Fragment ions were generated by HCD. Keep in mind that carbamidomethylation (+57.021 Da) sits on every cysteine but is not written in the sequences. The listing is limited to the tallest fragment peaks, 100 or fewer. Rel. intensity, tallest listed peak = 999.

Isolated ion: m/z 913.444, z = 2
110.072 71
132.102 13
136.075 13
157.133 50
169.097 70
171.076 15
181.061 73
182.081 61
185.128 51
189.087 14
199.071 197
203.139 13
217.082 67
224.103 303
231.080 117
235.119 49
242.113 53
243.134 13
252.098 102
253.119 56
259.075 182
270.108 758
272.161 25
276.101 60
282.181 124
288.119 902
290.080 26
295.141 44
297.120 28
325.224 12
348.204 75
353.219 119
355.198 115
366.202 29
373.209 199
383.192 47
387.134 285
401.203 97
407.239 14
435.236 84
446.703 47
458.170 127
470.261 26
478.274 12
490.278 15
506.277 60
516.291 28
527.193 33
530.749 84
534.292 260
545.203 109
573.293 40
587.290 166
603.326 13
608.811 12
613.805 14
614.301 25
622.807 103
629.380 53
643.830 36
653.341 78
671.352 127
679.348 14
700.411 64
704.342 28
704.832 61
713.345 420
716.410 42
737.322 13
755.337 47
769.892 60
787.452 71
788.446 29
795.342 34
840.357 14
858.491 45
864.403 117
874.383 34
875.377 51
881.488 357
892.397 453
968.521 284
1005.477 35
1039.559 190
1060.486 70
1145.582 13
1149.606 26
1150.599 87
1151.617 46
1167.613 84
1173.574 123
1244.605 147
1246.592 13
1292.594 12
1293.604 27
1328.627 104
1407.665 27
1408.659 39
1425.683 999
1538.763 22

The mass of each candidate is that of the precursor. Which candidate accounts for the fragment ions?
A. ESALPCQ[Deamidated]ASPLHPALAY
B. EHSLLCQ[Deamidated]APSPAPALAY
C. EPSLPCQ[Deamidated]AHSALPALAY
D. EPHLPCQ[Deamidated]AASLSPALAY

Answer: A

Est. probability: 0.99
Annotated peaks:
mz,ion
110.072,immonium H
136.075,immonium Y
157.133,internal AL-CO
169.097,internal PA
182.081,y1
185.128,internal AL
189.087,a2
199.071,b2-H2O
217.082,b2
235.119,internal HP
253.119,y2
270.108,b3-H2O
272.161,internal SAL
282.181,internal ALP
288.119,b3
290.080,internal CQ[Deamidated]
348.204,internal PLH
353.219,internal PALA
366.202,y3
373.209,a4
383.192,b4-H2O
387.134,internal PCQ[Deamidated]
401.203,b4
435.236,internal SPLH
458.170,internal PCQ[Deamidated]A
516.291,internal PLHPA
534.292,y5
545.203,internal PCQ[Deamidated]AS
629.380,internal PLHPAL
671.352,y6
704.342,y13-H2O++
704.832,y13-NH3++
713.345,y13++
769.892,y14++
840.357,b8-H2O
881.488,y8
968.521,y9
1039.559,y10
1150.599,y11-H2O
1292.594,b12
1328.627,y12
1407.665,y13-H2O
1408.659,y13-NH3
1425.683,y13
1538.763,y14